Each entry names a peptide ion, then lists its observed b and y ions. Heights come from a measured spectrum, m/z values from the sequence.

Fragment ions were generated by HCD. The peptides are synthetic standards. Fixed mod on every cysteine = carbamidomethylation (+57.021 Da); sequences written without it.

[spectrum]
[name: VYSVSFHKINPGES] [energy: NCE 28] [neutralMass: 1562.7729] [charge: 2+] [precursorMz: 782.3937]
  235.092/3 [y2]
  263.139/37 [b2]
  292.114/2 [y3]
  350.171/33 [b3]
  389.167/100 [y4]
  441.227/2 [y8^2+]
  449.239/3 [b4]
  503.210/17 [y5]
  536.271/4 [b5]
  558.278/14 [y10^2+]
  588.314/5 [b10^2+]
  607.812/13 [y11^2+]
  636.840/6 [b11^2+]
  651.328/40 [y12^2+]
  665.351/15 [b12^2+]
  683.340/4 [b6]
  729.872/55 [b13^2+]
  732.859/28 [y13^2+]
  744.389/19 [y7]
  820.399/10 [b7]
  881.448/32 [y8]
  948.494/13 [b8]
  1028.516/16 [y9]
  1061.578/18 [b9]
  1115.548/44 [y10]
  1175.621/55 [b10]
  1214.616/8 [y11]
  1301.648/22 [y12]

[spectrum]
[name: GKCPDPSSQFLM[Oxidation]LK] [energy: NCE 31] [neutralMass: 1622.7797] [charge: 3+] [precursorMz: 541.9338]
  147.113/65 [y1]
  186.124/36 [b2]
  260.197/34 [y2]
  328.147/23 [b6^2+]
  334.196/6 [y5^2+]
  346.154/31 [b3]
  371.663/29 [b7^2+]
  407.232/26 [y3]
  415.179/8 [b8^2+]
  520.316/51 [y4]
  533.784/26 [y9^2+]
  558.234/78 [b5]
  667.385/100 [y5]
  742.319/12 [b7]
  795.443/25 [y6]
  882.475/38 [y7]
  969.507/9 [y8]

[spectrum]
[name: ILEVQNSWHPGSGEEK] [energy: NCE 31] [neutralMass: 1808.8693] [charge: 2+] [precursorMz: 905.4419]
  147.113/3 [y1]
  227.175/31 [b2]
  276.155/4 [y2]
  356.218/29 [b3]
  455.286/5 [b4]
  462.219/4 [y4]
  549.251/3 [y5]
  583.345/1 [b5]
  606.273/10 [y6]
  614.273/1 [y11^2+]
  678.302/4 [y12^2+]
  703.326/100 [y7]
  727.837/12 [y13^2+]
  784.420/2 [b7]
  792.358/11 [y14^2+]
  840.385/20 [y8]
  848.900/8 [y15^2+]
  970.499/1 [b8]
  1026.464/9 [y9]
  1107.558/10 [b9]
  1113.496/12 [y10]
  1227.539/24 [y11]
  1355.597/15 [y12]
  1454.666/10 [y13]
  1534.729/2 [b14]
  1583.708/10 [y14]
  1663.771/2 [b15]

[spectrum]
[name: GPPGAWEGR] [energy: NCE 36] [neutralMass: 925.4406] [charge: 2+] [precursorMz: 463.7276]
  155.081/26 [b2]
  175.119/8 [y1]
  232.140/14 [y2]
  252.134/1 [b3]
  309.156/1 [b4]
  361.183/3 [y3]
  380.193/1 [b5]
  386.690/5 [y7^2+]
  435.217/2 [y8^2+]
  547.262/6 [y4]
  618.299/5 [y5]
  675.321/22 [y6]
  772.374/100 [y7]

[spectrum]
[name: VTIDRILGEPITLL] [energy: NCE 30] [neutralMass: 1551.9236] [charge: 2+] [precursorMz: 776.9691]
  132.102/3 [y1]
  201.123/9 [b2]
  245.186/25 [y2]
  314.207/1 [b3]
  346.234/11 [y3]
  406.255/1 [b7^2+]
  429.234/1 [b4]
  459.318/1 [y4]
  499.287/7 [b9^2+]
  547.814/21 [b10^2+]
  556.370/25 [y5]
  585.336/6 [b5]
  604.356/3 [b11^2+]
  654.880/15 [b12^2+]
  685.413/1 [y6]
  698.420/7 [b6]
  711.422/1 [b13^2+]
  742.435/1 [y7]
  811.504/33 [b7]
  868.525/8 [b8]
  997.568/100 [b9]
  1094.620/1 [b10]
  1124.704/1 [y10]
  1207.704/27 [b11]
  1239.731/1 [y11]
  1308.752/17 [b12]
  1352.815/1 [y12]
  1421.836/1 [b13]

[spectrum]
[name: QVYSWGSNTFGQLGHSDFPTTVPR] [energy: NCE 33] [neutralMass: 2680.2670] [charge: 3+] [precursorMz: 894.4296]
  175.119/22 [y1]
  228.134/68 [b2]
  272.172/100 [y2]
  371.240/19 [y3]
  391.198/23 [b3]
  472.288/11 [y4]
  478.230/14 [b4]
  578.791/16 [y10^2+]
  663.844/9 [y12^2+]
  670.388/91 [y6]
  756.384/22 [y14^2+]
  817.457/96 [y7]
  829.918/14 [y15^2+]
  880.442/10 [y16^2+]
  932.484/23 [y8]
  937.463/8 [y17^2+]
  980.979/13 [y18^2+]
  1009.490/30 [y19^2+]
  1019.516/65 [y9]
  1156.575/30 [y10]
  1213.596/68 [y11]
  1326.680/31 [y12]
  1511.760/25 [y14]

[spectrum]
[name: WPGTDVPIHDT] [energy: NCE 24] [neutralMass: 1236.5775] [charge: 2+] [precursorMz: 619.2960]
  120.066/1 [y1]
  235.092/5 [y2]
  284.139/17 [b2]
  341.161/5 [b3]
  372.151/36 [y3]
  442.208/4 [b4]
  477.730/1 [y9^2+]
  485.235/3 [y4]
  502.253/50 [b9^2+]
  526.256/99 [y10^2+]
  557.235/9 [b5]
  559.767/54 [b10^2+]
  582.288/100 [y5]
  656.304/12 [b6]
  681.357/24 [y6]
  753.357/1 [b7]
  796.384/11 [y7]
  866.441/20 [b8]
  897.431/13 [y8]
  954.453/29 [y9]
  1003.500/4 [b9]
  1051.505/33 [y10]

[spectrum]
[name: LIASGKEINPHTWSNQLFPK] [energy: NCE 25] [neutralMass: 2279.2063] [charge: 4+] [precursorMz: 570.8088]
  147.113/3 [y1]
  227.175/17 [b2]
  244.166/9 [y2]
  298.213/1 [b3]
  385.245/1 [b4]
  391.234/3 [y3]
  504.318/3 [y4]
  527.944/1 [y13^3+]
  550.286/1 [b15^3+]
  560.793/1 [y9^2+]
  629.322/1 [y10^2+]
  631.349/1 [b12^2+]
  632.377/1 [y5]
  632.664/2 [y16^3+]
  661.674/7 [y17^3+]
  677.849/2 [y11^2+]
  679.690/24 [b18^3+]
  685.353/100 [y18^3+]
  723.048/15 [y19^3+]
  734.870/1 [y12^2+]
  746.420/2 [y6]
  767.904/2 [b14^2+]
  791.412/1 [y13^2+]
  833.452/2 [y7]
  855.934/2 [y14^2+]
  888.955/2 [b16^2+]
  1019.531/1 [y8]
  1120.579/2 [y9]

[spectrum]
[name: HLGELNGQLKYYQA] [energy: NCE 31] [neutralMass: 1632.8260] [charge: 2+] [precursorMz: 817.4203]
  218.114/23 [y2]
  251.150/100 [b2]
  308.172/6 [b3]
  381.177/17 [y3]
  437.214/23 [b4]
  544.240/6 [y4]
  550.298/16 [b5]
  627.336/32 [b11^2+]
  664.341/15 [b6]
  672.335/18 [y5]
  708.867/18 [b12^2+]
  721.363/8 [b7]
  772.896/15 [b13^2+]
  785.419/9 [y6]
  849.421/34 [b8]
  962.505/52 [b9]
  970.499/7 [y8]
  1084.542/6 [y9]
  1090.600/23 [b10]
  1197.626/5 [y10]
  1253.664/7 [b11]
  1383.690/21 [y12]
  1416.727/6 [b12]
  1496.774/4 [y13]